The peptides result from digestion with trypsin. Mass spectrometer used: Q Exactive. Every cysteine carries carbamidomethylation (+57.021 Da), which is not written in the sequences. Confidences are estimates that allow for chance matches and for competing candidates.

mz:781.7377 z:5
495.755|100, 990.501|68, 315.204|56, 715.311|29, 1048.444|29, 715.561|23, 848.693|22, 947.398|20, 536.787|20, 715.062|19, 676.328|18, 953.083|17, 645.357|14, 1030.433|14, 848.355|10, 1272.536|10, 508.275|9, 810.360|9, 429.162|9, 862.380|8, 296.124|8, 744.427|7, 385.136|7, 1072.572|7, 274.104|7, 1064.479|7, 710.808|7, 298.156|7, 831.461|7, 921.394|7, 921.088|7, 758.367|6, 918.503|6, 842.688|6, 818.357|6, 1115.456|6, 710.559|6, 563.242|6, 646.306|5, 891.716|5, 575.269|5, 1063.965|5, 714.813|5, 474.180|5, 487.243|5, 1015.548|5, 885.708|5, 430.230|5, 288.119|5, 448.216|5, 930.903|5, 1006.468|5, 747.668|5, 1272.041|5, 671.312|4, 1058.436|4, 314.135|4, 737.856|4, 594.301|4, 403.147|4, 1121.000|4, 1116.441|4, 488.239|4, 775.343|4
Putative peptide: DASEASKEETPSENGMNN[+0.9840]GDHEVASEDGPSSVSKDPAK selected as M+1, probability 65%; or DASEASKEETPSEN[+0.9840]GMNN[+0.9840]GDHEVASEDGPSSVSKDPAK, probability 15%; or DASEASKEETPSEN[+0.9840]GMNNGDHEVASEDGPSSVSKDPAK selected as M+1, probability 5%; or none of these, probability 15%
Ion assignments (top candidate):
- b3, 274.104
- internal ASE, 288.119
- internal PSE-18, 296.124
- internal PSE, 314.135
- y3, 315.204
- b4-18, 385.136
- b4, 403.147
- y4, 430.230
- b5, 474.180
- internal KEET, 488.239
- y10^2+, 508.275
- y11^2+, 536.787
- y12^2+, 594.301
- y6, 645.357
- y20^3+, 671.312
- y15^2+, 737.856
- y7, 744.427
- y22^3+, 747.668
- y24^3+, 810.360
- b8, 818.357
- y8, 831.461
- y9, 918.503
- b9, 947.398
- y20^2+, 1006.468
- y10, 1015.548
- b10-18, 1030.433
- b10, 1048.444
- y21^2+, 1063.965
- y11, 1072.572
- y22^2+, 1121.000
- y25^2+, 1272.041
- y25^2+ isotope, 1272.536